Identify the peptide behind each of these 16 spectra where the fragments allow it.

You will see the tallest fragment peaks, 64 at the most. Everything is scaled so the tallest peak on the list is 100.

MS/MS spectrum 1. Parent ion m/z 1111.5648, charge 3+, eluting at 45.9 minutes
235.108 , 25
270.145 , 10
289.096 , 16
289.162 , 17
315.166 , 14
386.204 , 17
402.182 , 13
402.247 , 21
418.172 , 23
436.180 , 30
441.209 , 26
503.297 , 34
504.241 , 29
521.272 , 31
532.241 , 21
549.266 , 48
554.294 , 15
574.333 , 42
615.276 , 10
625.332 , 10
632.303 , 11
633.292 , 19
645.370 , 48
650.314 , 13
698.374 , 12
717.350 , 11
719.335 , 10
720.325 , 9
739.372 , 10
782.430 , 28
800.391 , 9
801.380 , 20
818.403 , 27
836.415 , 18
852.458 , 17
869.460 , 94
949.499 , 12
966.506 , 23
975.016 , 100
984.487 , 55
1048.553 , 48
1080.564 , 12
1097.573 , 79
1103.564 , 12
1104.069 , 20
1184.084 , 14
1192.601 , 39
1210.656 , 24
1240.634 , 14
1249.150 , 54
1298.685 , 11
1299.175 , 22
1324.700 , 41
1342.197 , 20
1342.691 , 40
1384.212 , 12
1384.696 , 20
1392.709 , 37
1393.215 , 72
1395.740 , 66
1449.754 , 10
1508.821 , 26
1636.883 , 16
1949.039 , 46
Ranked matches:
1. YASNITSVLC(cam)QFPSQQIANILDSHAATLNR | 99%
Elemental formula: C144H230N42O47S | Precursor error: +3.2 ppm | Explained intensity: 90% | Termini: one end was not made by the enzyme
Peak labels: 235.11: b2, 289.10: internal C(cam)Q, 289.16: y2, 315.17: internal SNI, 386.20: internal ASNI, 402.18: internal LC(cam)Q, 402.25: y3, 418.17: b4-H2O, 436.18: b4, 441.21: internal PSQQ, 503.30: y4, 521.27: a5, 532.24: b5-NH3, 549.27: b5, 554.29: internal PSQQI, 574.33: y5, 625.33: internal PSQQIA, 632.30: b6-H2O, 633.29: b6-NH3, 645.37: y6, 650.31: b6, 698.37: y13++, 719.34: b7-H2O, 720.33: b7-NH3, 782.43: y7, 818.40: b8-H2O, 836.42: b8, 869.46: y8, 949.50: b9, 966.51: y18-NH3++, 975.02: y18++, 984.49: y9, 1048.55: y19++, 1097.57: y10, 1103.56: y20-H2O++, 1104.07: y20-NH3++, 1184.08: y21-NH3++, 1192.60: y21++, 1210.66: y11, 1240.63: y22-NH3++, 1249.15: y22++, 1298.69: y23++, 1324.70: y12, 1342.20: y24++, 1342.69: y24++ isotope, 1384.21: y25-NH3++, 1392.71: y25++, 1393.22: y25++ isotope, 1395.74: y13, 1508.82: y14, 1636.88: y15, 1949.04: y18

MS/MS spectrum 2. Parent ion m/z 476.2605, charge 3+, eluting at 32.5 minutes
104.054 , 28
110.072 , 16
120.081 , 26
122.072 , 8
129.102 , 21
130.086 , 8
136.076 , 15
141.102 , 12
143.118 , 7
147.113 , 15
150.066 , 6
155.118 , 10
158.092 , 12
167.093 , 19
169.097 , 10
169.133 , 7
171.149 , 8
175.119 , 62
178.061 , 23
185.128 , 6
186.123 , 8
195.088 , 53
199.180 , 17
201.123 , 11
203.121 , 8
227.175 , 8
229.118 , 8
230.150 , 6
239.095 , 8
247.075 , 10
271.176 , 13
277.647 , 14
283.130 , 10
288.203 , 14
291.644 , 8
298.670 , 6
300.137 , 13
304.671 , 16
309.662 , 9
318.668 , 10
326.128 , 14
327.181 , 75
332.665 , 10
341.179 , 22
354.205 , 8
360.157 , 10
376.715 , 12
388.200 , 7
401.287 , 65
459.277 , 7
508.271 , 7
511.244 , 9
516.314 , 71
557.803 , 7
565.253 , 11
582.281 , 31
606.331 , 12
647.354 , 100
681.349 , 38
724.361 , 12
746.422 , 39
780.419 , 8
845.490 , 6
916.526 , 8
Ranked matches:
1. GHMK(cam)AVVMDLLR | 75%
2. none of these | 25%
Peak labels: 104.05: immonium M, 110.07: immonium H, 158.09: y1-NH3, 167.09: a2, 175.12: y1, 195.09: b2, 199.18: internal LL-CO, 201.12: internal DL-CO, 227.18: internal LL, 229.12: internal DL, 247.08: internal MD, 271.18: y2-NH3, 283.13: b5-NH3++, 288.20: y2, 291.64: b5++, 326.13: b3, 332.67: b6-NH3++, 341.18: b6++, 360.16: internal MDL, 388.20: internal MK(cam)A, 401.29: y3, 511.24: b4, 516.31: y4, 565.25: b5-NH3, 582.28: b5, 647.35: y5, 681.35: b6, 746.42: y6, 780.42: b7, 845.49: y7, 916.53: y8

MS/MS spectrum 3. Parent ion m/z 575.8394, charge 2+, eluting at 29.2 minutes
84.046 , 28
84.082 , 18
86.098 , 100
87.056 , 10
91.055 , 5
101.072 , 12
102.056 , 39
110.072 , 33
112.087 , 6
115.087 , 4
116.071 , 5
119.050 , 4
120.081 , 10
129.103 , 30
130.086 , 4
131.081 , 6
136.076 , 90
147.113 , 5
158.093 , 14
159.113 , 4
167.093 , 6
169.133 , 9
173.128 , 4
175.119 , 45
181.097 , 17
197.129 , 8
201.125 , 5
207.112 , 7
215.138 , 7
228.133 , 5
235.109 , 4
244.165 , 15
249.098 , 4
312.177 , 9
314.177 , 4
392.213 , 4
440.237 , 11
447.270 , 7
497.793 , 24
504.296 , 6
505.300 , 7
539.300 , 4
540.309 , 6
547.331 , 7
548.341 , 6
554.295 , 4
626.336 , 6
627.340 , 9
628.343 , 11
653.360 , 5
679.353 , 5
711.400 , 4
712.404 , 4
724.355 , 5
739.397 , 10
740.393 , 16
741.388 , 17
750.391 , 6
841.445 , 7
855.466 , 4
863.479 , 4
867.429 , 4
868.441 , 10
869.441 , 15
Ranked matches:
1. GVTH(cam)NIALLR | 75%
2. none of these | 25%
Peak labels: 86.10: immonium L/I, 87.06: immonium N, 110.07: immonium H, 112.09: immonium R-NH3, 129.10: a2, 158.09: y1-NH3, 175.12: y1, 447.27: y7++, 497.79: y8++, 547.33: y9++, 679.35: b6, 750.39: b7, 863.48: b8

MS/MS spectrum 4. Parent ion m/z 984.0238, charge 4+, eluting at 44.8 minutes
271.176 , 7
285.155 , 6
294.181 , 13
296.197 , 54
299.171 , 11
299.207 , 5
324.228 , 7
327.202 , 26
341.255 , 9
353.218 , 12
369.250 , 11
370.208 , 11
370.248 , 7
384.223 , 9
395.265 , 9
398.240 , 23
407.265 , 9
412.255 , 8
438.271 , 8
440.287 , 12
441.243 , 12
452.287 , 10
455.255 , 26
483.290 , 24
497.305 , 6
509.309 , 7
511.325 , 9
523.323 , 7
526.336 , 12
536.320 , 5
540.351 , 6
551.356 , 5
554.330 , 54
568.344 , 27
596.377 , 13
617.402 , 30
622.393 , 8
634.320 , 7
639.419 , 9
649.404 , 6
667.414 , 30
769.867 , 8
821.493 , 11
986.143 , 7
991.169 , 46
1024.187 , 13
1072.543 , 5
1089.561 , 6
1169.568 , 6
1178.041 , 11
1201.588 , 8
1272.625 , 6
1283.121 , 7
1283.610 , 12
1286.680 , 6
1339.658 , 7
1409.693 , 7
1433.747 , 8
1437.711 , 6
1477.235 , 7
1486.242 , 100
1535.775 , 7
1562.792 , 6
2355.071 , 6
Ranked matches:
1. AIAIAAGVPVVPGTD(-h2o)APITSLHEAHEFSNTYGFPIIFK | 30%
2. none of these | 70%
Peak labels: 294.18: y2, 296.20: internal VPV, 299.17: internal AAGV, 324.23: internal PII, 327.20: internal AIAA, 341.26: a4, 353.22: internal GVPV, 369.25: b4, 395.27: internal VPVV, 407.27: y3, 440.29: b5, 511.33: b6, 540.35: a7, 568.34: b7, 617.40: y5, 639.42: a8, 649.40: b8-H2O, 667.41: b8, 821.49: y7, 991.17: y27+++, 1024.19: y28+++, 1089.56: y30+++, 1286.68: y11, 1433.75: y12, 1437.71: y26++, 1477.24: y27-H2O++, 1486.24: y27++, 1535.78: y28++, 1562.79: y13

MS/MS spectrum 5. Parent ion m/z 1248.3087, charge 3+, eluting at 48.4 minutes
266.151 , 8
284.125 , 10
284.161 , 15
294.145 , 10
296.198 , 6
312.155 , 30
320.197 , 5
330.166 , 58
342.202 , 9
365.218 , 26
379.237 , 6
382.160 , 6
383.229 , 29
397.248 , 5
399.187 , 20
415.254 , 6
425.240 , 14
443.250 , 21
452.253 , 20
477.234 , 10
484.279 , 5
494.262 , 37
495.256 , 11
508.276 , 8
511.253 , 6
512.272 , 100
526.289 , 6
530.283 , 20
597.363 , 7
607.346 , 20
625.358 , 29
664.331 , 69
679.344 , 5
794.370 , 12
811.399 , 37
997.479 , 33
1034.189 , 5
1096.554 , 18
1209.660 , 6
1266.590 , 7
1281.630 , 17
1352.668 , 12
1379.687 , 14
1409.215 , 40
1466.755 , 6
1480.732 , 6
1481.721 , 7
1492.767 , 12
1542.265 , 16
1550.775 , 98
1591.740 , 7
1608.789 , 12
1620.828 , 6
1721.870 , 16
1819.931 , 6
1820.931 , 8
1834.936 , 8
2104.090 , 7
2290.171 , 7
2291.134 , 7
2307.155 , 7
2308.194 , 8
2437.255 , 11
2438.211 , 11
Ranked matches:
1. TVELSIPADPANLDSE(cam)AKIIQQAGQVWFPDSAFK | 25%
2. TVELSIPADPANLDSEAK(cam)IIQQAGQVWFPDSAFK | 25%
3. TVELSIPADPANLD(cam)SEAKIIQQAGQVWFPDSAFK | 10%
4. none of these | 40%
Peak labels, taking the likeliest candidate: 284.13: internal PAD, 312.16: b3-H2O, 330.17: b3, 342.20: internal VEL, 365.22: y3, 415.25: a4, 425.24: b4-H2O, 443.25: b4, 452.25: y4, 511.25: internal PANLD, 512.27: b5-H2O, 530.28: b5, 625.36: b6-H2O, 664.33: y6, 794.37: y7-NH3, 811.40: y7, 997.48: y8, 1096.55: y9, 1281.63: y11, 1352.67: y12, 1409.22: y25++, 1466.76: b27++, 1480.73: y13, 1542.27: y28-NH3++, 1550.78: y28++, 1608.79: y14, 1721.87: y15, 1834.94: y16, 2290.17: y20-NH3

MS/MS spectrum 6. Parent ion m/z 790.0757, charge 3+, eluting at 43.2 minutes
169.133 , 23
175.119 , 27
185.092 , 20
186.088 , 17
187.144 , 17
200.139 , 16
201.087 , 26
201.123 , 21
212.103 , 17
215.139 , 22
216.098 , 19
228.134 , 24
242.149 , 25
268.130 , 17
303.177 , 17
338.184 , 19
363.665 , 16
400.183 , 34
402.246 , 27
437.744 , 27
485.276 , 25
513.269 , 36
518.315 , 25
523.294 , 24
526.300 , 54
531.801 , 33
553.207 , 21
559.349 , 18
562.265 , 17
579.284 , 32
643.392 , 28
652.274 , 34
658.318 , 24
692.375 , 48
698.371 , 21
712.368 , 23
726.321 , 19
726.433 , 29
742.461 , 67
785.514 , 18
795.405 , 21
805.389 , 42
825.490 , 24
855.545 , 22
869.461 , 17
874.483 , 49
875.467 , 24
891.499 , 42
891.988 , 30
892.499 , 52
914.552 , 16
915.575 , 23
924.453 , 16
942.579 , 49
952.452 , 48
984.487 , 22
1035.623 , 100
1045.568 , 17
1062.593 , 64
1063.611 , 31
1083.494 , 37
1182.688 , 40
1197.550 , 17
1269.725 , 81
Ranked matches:
1. SE(cam)REVFFMNTQSIVQLVQR | 30%
2. SERE(cam)VFFMNTQSIVQLVQR | 30%
3. (cam)-SEREVFFMNTQSIVQLVQR | 10%
4. none of these | 30%
Peak labels, taking the likeliest candidate: 175.12: y1, 303.18: y2, 402.25: y3, 643.39: y5, 658.32: b5, 742.46: y6, 805.39: b6, 855.55: y7, 942.58: y8, 952.45: b7, 1083.49: b8, 1197.55: b9

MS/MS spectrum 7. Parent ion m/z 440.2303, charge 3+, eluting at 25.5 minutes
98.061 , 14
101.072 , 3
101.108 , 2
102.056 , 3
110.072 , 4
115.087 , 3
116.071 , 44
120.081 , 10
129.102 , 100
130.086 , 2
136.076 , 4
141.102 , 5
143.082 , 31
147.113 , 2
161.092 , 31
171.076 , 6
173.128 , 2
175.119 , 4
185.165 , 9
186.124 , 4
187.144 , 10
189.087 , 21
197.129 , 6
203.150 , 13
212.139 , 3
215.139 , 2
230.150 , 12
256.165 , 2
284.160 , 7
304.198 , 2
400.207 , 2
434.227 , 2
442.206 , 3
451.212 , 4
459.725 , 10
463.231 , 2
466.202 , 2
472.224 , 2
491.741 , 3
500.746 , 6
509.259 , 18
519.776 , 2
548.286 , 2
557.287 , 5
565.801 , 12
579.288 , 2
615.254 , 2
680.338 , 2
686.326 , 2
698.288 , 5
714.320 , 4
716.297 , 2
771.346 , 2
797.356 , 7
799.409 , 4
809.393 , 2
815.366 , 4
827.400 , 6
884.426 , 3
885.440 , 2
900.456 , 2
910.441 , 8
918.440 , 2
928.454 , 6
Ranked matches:
1. TSIVSSLDFH(cam)R | 30%
2. TSIVSSLD(cam)FHR | 10%
3. none of these | 60%
Peak labels, taking the likeliest candidate: 110.07: immonium H, 120.08: immonium F, 161.09: a2, 171.08: b2-H2O, 175.12: y1, 189.09: b2, 284.16: b3-H2O, 434.23: precursor-H2O+++, 451.21: y7-NH3++, 459.73: y7++, 500.75: y8-NH3++, 509.26: y8++, 565.80: y9++, 918.44: y7

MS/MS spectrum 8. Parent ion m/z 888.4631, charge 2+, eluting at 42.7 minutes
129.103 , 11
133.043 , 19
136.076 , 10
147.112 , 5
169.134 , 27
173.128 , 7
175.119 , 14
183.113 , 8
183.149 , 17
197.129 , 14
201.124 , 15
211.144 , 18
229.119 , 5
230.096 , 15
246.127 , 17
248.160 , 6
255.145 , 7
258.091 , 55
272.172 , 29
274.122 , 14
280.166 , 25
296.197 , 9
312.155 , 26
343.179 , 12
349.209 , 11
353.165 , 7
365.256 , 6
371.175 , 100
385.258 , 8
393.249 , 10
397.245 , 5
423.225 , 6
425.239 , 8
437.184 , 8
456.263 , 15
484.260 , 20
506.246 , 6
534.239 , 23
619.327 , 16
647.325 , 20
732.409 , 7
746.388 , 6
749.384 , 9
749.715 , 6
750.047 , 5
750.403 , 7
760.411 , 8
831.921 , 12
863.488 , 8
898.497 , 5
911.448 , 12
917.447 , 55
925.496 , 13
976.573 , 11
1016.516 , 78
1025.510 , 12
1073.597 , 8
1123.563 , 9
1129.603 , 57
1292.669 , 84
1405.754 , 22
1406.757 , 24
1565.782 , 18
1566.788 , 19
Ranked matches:
1. LPC(cam)IYLVD(-h2o)SGGAYLPR | 75%
2. LPC(cam)IYLVDS(-h2o)GGAYLPR | 10%
3. none of these | 15%
Peak labels, taking the likeliest candidate: 133.04: immonium C(cam), 136.08: immonium Y, 175.12: y1, 183.15: a2, 211.14: b2, 230.10: internal PC(cam)-CO, 246.13: internal C(cam)I-CO, 255.15: y2-NH3, 258.09: internal PC(cam), 272.17: y2, 274.12: internal C(cam)I, 343.18: a3, 353.17: b3-H2O, 371.18: b3, 385.26: y3, 437.18: internal C(cam)IY, 456.26: a4, 484.26: b4, 534.24: internal PC(cam)IY, 619.33: a5, 647.33: b5, 732.41: a6, 746.39: internal PC(cam)IYLV, 760.41: b6, 831.92: y15++, 917.45: y9, 1016.52: y10, 1025.51: b9-H2O, 1129.60: y11, 1292.67: y12, 1405.75: y13, 1406.76: y13 isotope, 1565.78: y14, 1566.79: y14 isotope

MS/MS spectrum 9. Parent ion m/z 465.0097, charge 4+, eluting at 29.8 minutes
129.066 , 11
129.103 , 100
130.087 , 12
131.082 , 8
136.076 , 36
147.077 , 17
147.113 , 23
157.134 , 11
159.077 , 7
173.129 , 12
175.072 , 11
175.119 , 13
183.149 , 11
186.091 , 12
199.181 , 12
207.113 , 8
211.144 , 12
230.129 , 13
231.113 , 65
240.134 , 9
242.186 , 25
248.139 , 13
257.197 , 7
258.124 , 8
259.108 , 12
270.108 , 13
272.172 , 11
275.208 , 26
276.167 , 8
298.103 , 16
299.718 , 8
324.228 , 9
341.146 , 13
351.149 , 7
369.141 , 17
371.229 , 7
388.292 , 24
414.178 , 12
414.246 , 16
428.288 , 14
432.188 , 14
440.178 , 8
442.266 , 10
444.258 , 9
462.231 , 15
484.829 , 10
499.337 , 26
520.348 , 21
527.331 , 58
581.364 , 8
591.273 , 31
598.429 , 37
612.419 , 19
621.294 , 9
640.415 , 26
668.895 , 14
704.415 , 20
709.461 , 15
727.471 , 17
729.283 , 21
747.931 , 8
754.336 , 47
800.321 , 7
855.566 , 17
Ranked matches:
1. QFSSAD(-h2o)EAALKEPIIKK | 80%
2. QFSSADE(-h2o)AALKEPIIKK | 10%
Peak labels, taking the likeliest candidate: 129.10: y1-H2O, 130.09: y1-NH3, 147.11: y1, 248.14: a2, 257.20: y2-H2O, 258.12: b2-H2O, 259.11: b2-NH3, 275.21: y2, 298.10: internal AD(-h2o)E, 299.72: y5++, 324.23: internal PII, 369.14: internal AD(-h2o)EA, 371.23: internal LKE, 388.29: y3, 428.29: y7++, 432.19: b4-H2O, 442.27: internal ALKE, 484.83: y8++, 520.35: y9++, 598.43: y5, 621.29: b12-H2O++, 668.90: y12++, 704.42: y13++, 709.46: y6-H2O, 727.47: y6, 729.28: b7-H2O, 747.93: y14++, 800.32: b8-H2O, 855.57: y7

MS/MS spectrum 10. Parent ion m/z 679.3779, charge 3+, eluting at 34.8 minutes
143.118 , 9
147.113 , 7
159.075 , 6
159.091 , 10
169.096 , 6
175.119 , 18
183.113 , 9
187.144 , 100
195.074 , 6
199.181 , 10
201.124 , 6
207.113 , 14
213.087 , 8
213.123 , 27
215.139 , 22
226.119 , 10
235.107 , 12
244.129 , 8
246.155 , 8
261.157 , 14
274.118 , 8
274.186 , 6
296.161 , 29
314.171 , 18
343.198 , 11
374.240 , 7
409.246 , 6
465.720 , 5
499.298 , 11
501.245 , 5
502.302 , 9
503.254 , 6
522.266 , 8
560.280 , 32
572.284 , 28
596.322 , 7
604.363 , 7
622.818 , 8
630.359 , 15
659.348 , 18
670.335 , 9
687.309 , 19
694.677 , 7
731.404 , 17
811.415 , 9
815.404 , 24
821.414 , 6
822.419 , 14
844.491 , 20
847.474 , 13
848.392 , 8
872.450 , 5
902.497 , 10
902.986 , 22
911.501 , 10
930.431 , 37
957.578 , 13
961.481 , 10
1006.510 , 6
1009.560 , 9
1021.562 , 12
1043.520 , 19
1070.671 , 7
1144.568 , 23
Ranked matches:
1. TIQVE(cam)NSHLILTGAGALNK | 55%
2. TIQVENSH(cam)LILTGAGALNK | 10%
3. none of these | 35%
Peak labels, taking the likeliest candidate: 147.11: y1, 187.14: a2, 215.14: b2, 244.13: y2-NH3, 261.16: y2, 343.20: b3, 374.24: y3, 502.30: y5, 604.36: y12++, 630.36: y7, 731.40: y8, 844.49: y9, 847.47: y16++, 902.50: y17-H2O++, 902.99: y17-NH3++, 911.50: y17++, 957.58: y10, 1070.67: y11

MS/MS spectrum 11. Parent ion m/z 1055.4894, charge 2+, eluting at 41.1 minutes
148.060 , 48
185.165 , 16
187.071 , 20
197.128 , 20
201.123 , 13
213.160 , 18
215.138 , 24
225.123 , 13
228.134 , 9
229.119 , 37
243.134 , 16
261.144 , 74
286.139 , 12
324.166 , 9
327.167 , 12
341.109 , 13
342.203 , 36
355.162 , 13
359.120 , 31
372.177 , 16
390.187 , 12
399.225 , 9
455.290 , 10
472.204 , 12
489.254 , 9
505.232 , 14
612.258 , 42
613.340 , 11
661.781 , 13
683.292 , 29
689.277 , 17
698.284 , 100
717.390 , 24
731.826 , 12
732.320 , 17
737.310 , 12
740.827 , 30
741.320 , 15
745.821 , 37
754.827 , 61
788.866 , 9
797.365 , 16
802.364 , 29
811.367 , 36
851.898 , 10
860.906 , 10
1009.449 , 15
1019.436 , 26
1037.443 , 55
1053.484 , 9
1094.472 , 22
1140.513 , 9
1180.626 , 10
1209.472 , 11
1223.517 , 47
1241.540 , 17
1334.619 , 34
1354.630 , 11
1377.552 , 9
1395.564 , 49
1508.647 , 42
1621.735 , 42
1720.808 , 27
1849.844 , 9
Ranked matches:
1. SVHC(cam)QAGD(-h2o)TVGEGDLLVELE | 80%
2. SVHC(cam)QAGDT(-h2o)VGEGDLLVELE | 5%
3. none of these | 15%
Peak labels, taking the likeliest candidate: 148.06: y1, 185.17: internal LV-CO, 187.07: internal GE, 201.12: internal TV, 213.16: internal LV, 229.12: internal DL, 243.13: y2-H2O, 261.14: y2, 286.14: internal VGE, 324.17: b3, 342.20: internal DLL, 355.16: internal GD(-h2o)TV, 359.12: internal GEGD, 372.18: y3-H2O, 390.19: y3, 399.23: internal GDLL, 455.29: internal LLVE, 489.25: y4, 612.26: b5, 683.29: b6, 689.28: b14-H2O++, 698.28: b14++, 745.82: b15-H2O++, 754.83: b15++, 802.36: b16-H2O++, 811.37: b16++, 851.90: b17-H2O++, 860.91: b17++, 1009.45: a10, 1019.44: b10-H2O, 1037.44: b10, 1094.47: b11, 1223.52: b12, 1377.55: b14-H2O, 1395.56: b14, 1508.65: b15, 1621.74: b16, 1720.81: b17, 1849.84: b18

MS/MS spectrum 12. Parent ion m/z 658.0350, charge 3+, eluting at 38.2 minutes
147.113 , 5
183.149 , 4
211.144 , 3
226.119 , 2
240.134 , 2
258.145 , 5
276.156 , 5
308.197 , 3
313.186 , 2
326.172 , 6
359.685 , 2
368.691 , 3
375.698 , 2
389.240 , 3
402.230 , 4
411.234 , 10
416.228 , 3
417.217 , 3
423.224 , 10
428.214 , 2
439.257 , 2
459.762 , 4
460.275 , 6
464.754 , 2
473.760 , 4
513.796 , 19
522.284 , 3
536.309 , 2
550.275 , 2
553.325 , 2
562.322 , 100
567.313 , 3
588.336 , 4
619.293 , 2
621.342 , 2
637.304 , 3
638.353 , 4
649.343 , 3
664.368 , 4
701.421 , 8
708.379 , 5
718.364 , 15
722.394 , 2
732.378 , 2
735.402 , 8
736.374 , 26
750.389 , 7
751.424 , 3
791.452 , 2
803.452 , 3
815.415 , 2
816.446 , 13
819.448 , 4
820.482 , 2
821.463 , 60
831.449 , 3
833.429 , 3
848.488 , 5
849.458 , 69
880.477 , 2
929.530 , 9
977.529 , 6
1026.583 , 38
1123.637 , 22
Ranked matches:
1. VE(-h2o)GRPGASLPPLDLQALEK | 65%
2. VEGRPGAS(-h2o)LPPLDLQALEK | 15%
3. none of these | 20%
Peak labels, taking the likeliest candidate: 147.11: y1, 183.15: internal LP-CO, 211.14: internal LP, 226.12: internal PGA, 240.13: a3, 258.15: y2-H2O, 276.16: y2, 308.20: internal LPP, 313.19: internal LQA, 326.17: internal PLD, 359.69: b8-H2O++, 368.69: b8++, 389.24: y3, 416.23: b9-H2O++, 423.22: internal PPLD, 428.21: internal DLQA, 439.26: internal PLDL, 460.28: y4, 464.75: b10-H2O++, 473.76: b10++, 513.80: y9++, 522.28: b11++, 536.31: internal PPLDL, 562.32: y10++, 567.31: internal PLDLQ, 588.34: y5, 638.35: internal PLDLQA, 649.34: b7, 664.37: internal PPLDLQ, 701.42: y6, 708.38: a8, 718.36: b8-H2O, 736.37: b8, 816.45: y7, 821.46: a9, 831.45: b9-H2O, 849.46: b9, 929.53: y8, 1026.58: y9, 1123.64: y10

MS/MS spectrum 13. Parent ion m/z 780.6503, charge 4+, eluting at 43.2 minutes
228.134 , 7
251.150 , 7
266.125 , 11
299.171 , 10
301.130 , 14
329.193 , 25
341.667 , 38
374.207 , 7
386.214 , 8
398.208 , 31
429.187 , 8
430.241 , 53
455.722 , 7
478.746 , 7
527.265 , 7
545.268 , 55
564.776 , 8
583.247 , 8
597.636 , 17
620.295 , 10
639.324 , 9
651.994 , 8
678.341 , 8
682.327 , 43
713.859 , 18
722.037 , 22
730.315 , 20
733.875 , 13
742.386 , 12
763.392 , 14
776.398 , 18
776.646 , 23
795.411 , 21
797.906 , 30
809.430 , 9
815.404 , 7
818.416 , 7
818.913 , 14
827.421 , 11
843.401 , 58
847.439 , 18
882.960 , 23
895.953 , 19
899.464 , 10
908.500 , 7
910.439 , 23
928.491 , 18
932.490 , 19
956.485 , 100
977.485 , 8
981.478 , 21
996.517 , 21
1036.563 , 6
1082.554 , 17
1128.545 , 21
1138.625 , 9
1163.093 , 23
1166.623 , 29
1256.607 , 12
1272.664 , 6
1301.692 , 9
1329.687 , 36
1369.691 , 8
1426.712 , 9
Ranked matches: no peptide assigned

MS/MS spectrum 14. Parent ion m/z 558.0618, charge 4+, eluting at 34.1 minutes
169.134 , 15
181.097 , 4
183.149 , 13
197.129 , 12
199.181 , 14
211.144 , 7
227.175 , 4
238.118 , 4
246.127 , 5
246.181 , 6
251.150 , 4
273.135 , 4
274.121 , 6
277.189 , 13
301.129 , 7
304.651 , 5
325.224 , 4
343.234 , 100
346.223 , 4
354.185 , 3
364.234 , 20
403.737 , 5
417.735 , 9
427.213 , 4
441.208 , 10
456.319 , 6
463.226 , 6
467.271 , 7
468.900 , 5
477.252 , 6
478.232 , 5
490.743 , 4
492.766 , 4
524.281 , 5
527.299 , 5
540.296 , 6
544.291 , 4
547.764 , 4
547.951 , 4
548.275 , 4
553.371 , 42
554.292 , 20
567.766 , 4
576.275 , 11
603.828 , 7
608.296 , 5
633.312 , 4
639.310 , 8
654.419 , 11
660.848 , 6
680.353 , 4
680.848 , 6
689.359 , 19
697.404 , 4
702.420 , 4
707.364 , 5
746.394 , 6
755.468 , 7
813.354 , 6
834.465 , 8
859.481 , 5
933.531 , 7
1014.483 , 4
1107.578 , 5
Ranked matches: unassigned

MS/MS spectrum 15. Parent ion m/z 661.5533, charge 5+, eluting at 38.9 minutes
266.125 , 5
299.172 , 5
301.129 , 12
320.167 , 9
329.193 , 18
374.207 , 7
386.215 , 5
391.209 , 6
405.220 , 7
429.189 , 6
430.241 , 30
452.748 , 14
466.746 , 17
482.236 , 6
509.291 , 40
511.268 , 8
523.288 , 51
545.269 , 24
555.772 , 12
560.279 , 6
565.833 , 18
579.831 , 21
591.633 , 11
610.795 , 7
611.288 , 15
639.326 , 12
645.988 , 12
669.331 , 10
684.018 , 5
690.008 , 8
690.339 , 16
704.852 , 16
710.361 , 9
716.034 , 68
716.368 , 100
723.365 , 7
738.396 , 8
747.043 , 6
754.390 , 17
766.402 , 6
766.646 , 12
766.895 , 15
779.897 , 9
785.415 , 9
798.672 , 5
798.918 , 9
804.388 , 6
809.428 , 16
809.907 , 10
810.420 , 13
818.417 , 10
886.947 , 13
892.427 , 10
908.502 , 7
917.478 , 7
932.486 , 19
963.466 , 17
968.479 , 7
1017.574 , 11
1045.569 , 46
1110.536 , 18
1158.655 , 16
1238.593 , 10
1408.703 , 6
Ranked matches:
1. LKEREEFLIPIYHQVAVQFAD(-h2o)LHDTPGR | 85%
2. none of these | 15%
Elemental formula: C152H231N41O42 | Precursor error: +3.0 ppm | Explained intensity: 73%
Peak labels: 266.13: internal HQ, 299.17: internal QVA, 301.13: internal YH, 329.19: y3, 374.21: internal PIY, 429.19: internal YHQ, 430.24: y4, 466.75: b7++, 482.24: y9++, 511.27: internal PIYH, 523.29: b8++, 545.27: y5, 555.77: y10++, 579.83: b9++, 591.63: y16+++, 610.80: y11-H2O++, 611.29: y11-NH3++, 639.33: internal PIYHQ, 645.99: y17+++, 669.33: y12++, 704.85: y13++, 716.03: y19+++, 716.37: y19+++ isotope, 738.40: internal PIYHQV, 754.39: y14++, 785.42: b6, 809.91: y15-NH3++, 818.42: y15++, 886.95: y16++, 892.43: y8, 932.49: b7, 963.47: y9, 968.48: y17++, 1017.57: a8, 1045.57: b8, 1110.54: y10, 1158.66: b9, 1238.59: y11, 1408.70: y13

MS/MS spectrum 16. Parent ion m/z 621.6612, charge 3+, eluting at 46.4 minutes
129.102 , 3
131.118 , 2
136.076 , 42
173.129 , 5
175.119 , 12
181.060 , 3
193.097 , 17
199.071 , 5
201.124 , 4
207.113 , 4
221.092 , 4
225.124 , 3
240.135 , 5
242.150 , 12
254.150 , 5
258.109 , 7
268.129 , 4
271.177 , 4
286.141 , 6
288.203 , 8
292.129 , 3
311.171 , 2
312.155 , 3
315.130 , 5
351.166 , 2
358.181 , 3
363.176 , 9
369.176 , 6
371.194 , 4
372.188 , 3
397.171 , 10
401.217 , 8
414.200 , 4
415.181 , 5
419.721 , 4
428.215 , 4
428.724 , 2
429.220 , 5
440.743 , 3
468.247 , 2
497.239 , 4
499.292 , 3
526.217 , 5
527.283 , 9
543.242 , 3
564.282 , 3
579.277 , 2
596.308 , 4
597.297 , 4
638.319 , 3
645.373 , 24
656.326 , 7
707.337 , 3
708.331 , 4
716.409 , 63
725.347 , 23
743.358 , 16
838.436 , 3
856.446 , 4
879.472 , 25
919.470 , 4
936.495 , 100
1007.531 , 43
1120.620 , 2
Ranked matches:
1. IQEGVESLAGYAD(-h2o)IFLR | 85%
2. none of these | 15%
Elemental formula: C85H131N21O26 | Precursor error: +2.3 ppm | Explained intensity: 80%
Peak labels: 136.08: immonium Y, 173.13: internal SL-CO, 175.12: y1, 193.10: internal GY-CO, 201.12: internal SL, 221.09: internal GY, 225.12: b2-NH3, 242.15: b2, 258.11: internal QE, 268.13: internal EGV-H2O, 271.18: y2-NH3, 286.14: internal EGV, 288.20: y2, 292.13: internal AGY, 315.13: internal QEG, 371.19: b3, 414.20: internal QEGV, 415.18: internal EGVE, 428.22: b4, 499.29: a5, 527.28: b5, 638.32: b6-H2O, 645.37: y5, 656.33: b6, 716.41: y6, 725.35: b7-H2O, 743.36: b7, 838.44: b8-H2O, 856.45: b8, 879.47: y7, 919.47: y8-NH3, 936.50: y8, 1007.53: y9, 1120.62: y10

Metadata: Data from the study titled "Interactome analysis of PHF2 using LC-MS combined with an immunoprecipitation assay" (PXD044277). The sample material stems from Homo sapiens. The study seeks proteins that interact with the histone demethylase PHF2 in liver cancer cells. HepG2 cells expressing Flag/SBP-tagged PHF2 were lysed, and PHF2 complexes were pulled down with either anti-Flag or streptavidin affinity beads, then identified by LC-MS/MS. The sample: strain: HepG2; material: cells; genotype: overexpression of Flag/SBP-tagged PHF2; extract: streptavidin affinity pull-down; treatment: bait: Flag/SBP-PHF2. The proteins were cleaved with trypsin. Fragmentation: HCD; instrument: Q Exactive.